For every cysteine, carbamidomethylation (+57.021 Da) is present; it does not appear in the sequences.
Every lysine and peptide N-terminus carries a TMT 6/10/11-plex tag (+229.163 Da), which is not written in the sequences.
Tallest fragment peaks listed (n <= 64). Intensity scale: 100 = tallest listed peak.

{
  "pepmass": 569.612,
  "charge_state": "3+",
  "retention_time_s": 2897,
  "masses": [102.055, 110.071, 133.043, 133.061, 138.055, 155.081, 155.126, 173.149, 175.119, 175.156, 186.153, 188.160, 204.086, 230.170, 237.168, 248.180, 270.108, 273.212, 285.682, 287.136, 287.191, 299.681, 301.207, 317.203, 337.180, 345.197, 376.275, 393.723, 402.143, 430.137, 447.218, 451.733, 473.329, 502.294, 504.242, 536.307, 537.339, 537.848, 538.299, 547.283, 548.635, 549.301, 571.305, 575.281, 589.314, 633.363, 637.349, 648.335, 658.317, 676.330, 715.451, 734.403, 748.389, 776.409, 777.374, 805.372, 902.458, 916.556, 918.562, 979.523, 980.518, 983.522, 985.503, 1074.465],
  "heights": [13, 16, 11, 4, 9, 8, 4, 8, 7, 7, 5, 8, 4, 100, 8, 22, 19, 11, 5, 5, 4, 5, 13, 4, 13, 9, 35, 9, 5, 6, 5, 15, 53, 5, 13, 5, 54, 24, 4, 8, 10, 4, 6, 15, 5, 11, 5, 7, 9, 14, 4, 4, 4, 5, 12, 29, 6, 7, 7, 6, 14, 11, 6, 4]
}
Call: GCGATEPGDCPK
How sure: firm
Other contenders: none
Modified residues: only the fixed ones | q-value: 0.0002 | From protein: Fc gamma binding protein (FCGBP, A0A3Q2I7S8) | Protein's organism: Equus caballus | Termini: one end was not made by the enzyme | Order not fixed by the main ion series: P7-G8
Fragment matches: 376.275 -> y1 +K, 473.329 -> y2 +P, 237.168 -> y2²⁺, 633.363 -> y3 +C, 748.389 -> y4 +D, 902.458 -> y6 +PG, 451.733 -> y6²⁺, 287.191 -> b1 +G, 447.218 -> b2 +C, 504.242 -> b3 +G, 575.281 -> b4 +A, 676.330 -> b5 +T, 805.372 -> b6 +E, 1074.465 -> b9 +PGD, 658.317 -> b5-H2O, 547.283 -> a4, 648.335 -> a5, 777.374 -> a6, 270.108 -> internal PGD, 430.137 -> internal PGDC, 102.055 -> imm. E, 133.043 -> imm. C(cam), 230.170 -> whole tag

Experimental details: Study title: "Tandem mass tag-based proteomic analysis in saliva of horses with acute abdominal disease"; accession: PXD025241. Biological source: Equus caballus. Sample details: material: saliva; mixed conditions: acute abdominal disease and healthy horses with pooled internal standard. Enzyme used for proteolysis: trypsin. MS/MS acquired on Q Exactive Plus.